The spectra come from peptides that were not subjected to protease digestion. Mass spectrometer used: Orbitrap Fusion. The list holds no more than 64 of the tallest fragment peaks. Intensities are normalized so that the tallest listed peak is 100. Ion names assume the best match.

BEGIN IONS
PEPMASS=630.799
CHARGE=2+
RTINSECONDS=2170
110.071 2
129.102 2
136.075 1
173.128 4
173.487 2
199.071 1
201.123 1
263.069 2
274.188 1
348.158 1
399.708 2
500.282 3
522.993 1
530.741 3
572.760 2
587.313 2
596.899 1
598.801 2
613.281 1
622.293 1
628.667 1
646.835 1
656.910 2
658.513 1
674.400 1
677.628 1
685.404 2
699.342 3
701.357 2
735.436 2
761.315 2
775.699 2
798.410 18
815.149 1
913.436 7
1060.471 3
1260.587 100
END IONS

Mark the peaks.
173.13	a2
201.12	b2
274.19	y2
348.16	b3
399.71	y7^2
500.28	y4
530.74	y9^2
587.31	y5
598.80	prec-CH4SO^2
701.36	y6
761.32	b7
798.41	y7
913.44	y8
1060.47	y9
1260.59	prec

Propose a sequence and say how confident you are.
SLM[Oxidation]DPNSPERV (confidence 0.99)

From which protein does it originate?
Golgi to ER traffic protein 4 homolog (GET4, Q7L5D6), residues 113 to 123.

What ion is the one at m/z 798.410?
The signal at m/z 798.410 corresponds to y7, namely the last 7 residues (PNSPERV), charge 1+.

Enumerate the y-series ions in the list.
y2, y4, y5, y6, y7, y8 and y9.